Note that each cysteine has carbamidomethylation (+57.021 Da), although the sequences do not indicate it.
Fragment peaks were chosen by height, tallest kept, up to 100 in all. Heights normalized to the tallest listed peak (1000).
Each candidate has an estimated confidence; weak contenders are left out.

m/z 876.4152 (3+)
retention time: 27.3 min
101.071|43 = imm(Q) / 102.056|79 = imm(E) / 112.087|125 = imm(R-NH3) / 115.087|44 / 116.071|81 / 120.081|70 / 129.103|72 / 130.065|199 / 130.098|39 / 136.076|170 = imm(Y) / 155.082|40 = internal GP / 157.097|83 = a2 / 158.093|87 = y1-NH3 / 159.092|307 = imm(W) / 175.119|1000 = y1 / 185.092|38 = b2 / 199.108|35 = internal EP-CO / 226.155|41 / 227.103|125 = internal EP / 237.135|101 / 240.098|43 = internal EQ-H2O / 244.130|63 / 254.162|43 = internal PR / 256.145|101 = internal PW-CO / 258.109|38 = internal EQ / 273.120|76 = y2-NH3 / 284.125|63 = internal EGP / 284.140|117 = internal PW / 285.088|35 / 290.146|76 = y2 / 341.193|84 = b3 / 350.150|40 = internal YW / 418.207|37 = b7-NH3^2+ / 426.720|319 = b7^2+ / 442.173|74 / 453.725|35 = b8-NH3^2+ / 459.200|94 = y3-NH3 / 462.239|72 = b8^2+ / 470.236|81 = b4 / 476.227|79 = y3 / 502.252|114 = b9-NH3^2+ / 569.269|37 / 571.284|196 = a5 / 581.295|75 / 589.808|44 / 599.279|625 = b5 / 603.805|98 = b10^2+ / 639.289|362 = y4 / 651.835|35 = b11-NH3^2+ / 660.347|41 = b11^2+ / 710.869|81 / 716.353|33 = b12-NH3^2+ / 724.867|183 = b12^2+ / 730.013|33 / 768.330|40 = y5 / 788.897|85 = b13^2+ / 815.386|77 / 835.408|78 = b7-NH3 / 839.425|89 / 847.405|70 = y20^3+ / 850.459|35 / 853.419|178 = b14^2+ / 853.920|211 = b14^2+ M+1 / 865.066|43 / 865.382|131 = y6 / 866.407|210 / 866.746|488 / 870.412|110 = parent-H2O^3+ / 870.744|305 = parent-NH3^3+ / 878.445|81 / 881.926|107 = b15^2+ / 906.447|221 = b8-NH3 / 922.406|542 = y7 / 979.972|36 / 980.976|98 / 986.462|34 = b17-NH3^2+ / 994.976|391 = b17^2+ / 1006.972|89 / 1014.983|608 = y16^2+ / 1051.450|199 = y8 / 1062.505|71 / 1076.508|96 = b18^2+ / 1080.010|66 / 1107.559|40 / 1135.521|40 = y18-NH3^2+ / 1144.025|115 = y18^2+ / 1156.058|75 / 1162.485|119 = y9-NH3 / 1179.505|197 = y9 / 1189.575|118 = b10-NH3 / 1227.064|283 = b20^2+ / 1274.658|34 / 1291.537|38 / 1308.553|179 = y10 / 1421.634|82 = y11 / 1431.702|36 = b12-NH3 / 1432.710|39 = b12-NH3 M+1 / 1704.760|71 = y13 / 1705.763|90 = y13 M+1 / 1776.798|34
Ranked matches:
* SPREEPRAPWIEQEGPEYWDR (0.99)
Mods: none | Elemental formula: C117H167N33O37 | Calculated monoisotopic mass: 2626.2201 Da | Error: +1.4 ppm | Intensity explained: 79% | Bonds covered: 18 of 20 | Source protein: HLA class I histocompatibility antigen, B alpha chain (HLA-B, P01889) | Location: 66-86 | Protein's organism: Homo sapiens | Observed mass: 2626.224 Da | Residues the ladder does not order: P6-R7, P9-W10

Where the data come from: Organism(s): Homo sapiens. Sample details: strain: EBV-transformed B-lymphoblastoid cell line; material: cells; medium: RPMI with 10% fetal calf serum; extract: HLA-DQ bound peptides, anti-DQ affinity purification and acid elution; method: nano-LC C18, Q Exactive data-dependent acquisition, positive mode. Fragmented by HCD.